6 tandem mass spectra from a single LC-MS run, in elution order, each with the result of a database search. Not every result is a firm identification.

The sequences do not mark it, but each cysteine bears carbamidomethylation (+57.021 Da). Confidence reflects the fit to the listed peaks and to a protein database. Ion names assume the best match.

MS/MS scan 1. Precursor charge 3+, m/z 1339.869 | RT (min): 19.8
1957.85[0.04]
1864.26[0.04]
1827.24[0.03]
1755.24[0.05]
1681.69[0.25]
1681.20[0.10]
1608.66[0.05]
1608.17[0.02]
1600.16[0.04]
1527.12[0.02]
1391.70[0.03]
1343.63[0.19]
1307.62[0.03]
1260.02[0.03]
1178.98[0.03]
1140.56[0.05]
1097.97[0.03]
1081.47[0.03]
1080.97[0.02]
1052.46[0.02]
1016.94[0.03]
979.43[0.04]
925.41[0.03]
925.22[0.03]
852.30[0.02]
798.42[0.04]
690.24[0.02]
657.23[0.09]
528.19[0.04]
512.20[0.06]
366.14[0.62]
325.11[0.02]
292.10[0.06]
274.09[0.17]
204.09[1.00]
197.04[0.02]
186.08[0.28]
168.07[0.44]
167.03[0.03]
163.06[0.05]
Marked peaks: no ion series assigned
Top candidate: unidentified
Measured neutral mass: 4016.585 Da

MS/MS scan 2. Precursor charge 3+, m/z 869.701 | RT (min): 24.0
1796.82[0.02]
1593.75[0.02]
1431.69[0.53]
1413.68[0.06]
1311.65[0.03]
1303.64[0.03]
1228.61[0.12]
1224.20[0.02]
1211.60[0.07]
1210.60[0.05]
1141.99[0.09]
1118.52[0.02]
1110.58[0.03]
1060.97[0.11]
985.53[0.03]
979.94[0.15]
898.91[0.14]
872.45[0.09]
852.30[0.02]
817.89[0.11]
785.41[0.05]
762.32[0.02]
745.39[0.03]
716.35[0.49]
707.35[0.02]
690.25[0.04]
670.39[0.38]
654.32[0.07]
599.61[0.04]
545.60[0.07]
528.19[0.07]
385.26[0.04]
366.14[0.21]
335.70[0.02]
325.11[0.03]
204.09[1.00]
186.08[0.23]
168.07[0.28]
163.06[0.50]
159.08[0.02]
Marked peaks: 385.26 [y3], 670.39 [y6], 335.70 [y6²⁺], 785.41 [y7], 872.45 [y8], 985.53 [y9], 168.07 [oxonium HexNAc-2H2O], 186.08 [oxonium HexNAc-H2O], 204.09 [oxonium HexNAc], 366.14 [oxonium HexHexNAc], 528.19 [oxonium Hex2HexNAc], 545.60 [Y2³⁺], 599.61 [Y3³⁺], 716.35 [Y1²⁺], 817.89 [Y2²⁺], 898.91 [Y3²⁺], 979.94 [Y4²⁺], 1060.97 [Y5²⁺], 1228.61 [Y0], 1431.69 [Y1], 1796.82 [Y3]
Top candidate: EN(+1378.48)ISDPTSPLR
Confidence: 0.90
Competing matches: n/a
PTMs: an N-glycan of composition HexNAc2Hex6 on N2
Molecular formula: C103H171N17O60
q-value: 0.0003
Measured neutral mass: 2606.081 Da

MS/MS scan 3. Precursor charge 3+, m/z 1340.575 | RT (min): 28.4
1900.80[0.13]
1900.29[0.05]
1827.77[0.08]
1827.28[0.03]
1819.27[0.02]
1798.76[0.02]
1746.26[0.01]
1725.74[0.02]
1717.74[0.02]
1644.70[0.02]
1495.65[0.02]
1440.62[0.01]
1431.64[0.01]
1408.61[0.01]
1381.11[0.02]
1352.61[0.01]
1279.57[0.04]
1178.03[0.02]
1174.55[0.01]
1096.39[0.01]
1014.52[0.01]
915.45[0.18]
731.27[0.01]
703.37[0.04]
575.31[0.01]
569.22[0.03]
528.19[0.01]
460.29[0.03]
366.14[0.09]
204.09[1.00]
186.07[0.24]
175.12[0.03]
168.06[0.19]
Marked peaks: 175.12 [y1], 460.29 [y4], 575.31 [y5], 703.37 [y6], 915.45 [y8], 1014.52 [y9], 1174.55 [y10], 1408.61 [y12], 1495.65 [y13], 1440.62 [b13], 1431.64 [y13-CH4SO], 168.06 [oxonium HexNAc-2H2O], 186.07 [oxonium HexNAc-H2O], 204.09 [oxonium HexNAc], 366.14 [oxonium HexHexNAc], 528.19 [oxonium Hex2HexNAc], 1178.03 [Y0²⁺], 1279.57 [Y1²⁺], 1381.11 [Y2²⁺]
Top candidate: GLTFQQNASSM(+15.99)CVPDQDTAIR plus an N-glycan near 1664 Da; its composition is open, taking the precursor as the M+1 isotope peak
Confidence: 0.90
Competing matches: n/a
Measured neutral mass: 4018.703 Da

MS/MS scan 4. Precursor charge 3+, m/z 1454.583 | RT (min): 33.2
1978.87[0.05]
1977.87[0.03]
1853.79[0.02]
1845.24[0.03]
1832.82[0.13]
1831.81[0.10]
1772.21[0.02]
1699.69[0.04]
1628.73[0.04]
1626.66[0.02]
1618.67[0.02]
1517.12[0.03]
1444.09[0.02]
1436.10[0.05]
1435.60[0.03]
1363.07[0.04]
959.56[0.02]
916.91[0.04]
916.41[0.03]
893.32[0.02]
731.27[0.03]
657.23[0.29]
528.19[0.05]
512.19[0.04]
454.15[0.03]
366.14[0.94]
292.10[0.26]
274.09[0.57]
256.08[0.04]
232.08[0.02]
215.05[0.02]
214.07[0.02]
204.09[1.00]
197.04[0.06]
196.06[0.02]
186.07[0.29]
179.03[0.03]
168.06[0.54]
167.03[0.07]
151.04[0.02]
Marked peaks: no ion series assigned
Top candidate: no confident match
Measured neutral mass: 4360.727 Da

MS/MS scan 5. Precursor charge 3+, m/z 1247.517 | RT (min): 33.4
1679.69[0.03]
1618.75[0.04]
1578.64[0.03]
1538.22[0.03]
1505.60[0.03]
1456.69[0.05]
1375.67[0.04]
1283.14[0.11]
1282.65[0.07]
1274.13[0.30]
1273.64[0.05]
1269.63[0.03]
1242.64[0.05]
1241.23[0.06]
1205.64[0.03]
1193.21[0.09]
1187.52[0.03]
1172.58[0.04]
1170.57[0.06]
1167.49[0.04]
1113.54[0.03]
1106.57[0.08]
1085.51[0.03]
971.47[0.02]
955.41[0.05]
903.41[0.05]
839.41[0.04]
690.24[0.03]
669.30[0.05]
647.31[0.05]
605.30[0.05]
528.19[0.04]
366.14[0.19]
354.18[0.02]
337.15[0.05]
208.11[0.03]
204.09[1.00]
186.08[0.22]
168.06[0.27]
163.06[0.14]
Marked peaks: no ion series assigned
Top candidate: unidentified
Measured neutral mass: 3739.529 Da

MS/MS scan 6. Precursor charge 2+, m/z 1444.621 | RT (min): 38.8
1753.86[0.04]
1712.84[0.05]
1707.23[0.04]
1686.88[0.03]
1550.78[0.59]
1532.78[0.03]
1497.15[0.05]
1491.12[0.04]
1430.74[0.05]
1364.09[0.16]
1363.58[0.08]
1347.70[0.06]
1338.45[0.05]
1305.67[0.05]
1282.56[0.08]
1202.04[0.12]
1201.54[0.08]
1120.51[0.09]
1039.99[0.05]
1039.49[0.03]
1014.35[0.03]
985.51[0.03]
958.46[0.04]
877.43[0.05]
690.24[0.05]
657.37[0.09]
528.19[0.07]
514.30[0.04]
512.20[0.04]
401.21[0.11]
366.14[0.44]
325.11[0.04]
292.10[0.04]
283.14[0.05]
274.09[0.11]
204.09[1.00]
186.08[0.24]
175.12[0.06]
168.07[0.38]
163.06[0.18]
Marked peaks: 175.12 [y1], 401.21 [y3], 514.30 [y4], 168.07 [oxonium HexNAc-2H2O], 186.08 [oxonium HexNAc-H2O], 204.09 [oxonium HexNAc], 366.14 [oxonium HexHexNAc], 528.19 [oxonium Hex2HexNAc], 877.43 [Y2²⁺], 958.46 [Y3²⁺], 1039.49 [Y4²⁺], 1120.51 [Y5²⁺], 1347.70 [Y0], 1550.78 [Y1], 1753.86 [Y2], 1039.99 [Y4²⁺ isotope]
Top candidate: FVNWSSLLPER, glycosylated (about 1541 Da of glycan, composition uncertain)
Confidence: 0.90
Competing matches: n/a
Measured neutral mass: 2887.227 Da

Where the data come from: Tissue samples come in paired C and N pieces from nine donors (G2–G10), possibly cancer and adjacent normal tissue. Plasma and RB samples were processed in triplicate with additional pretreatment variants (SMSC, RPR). enzyme=trypsin. Note that fragmentation was by HCD.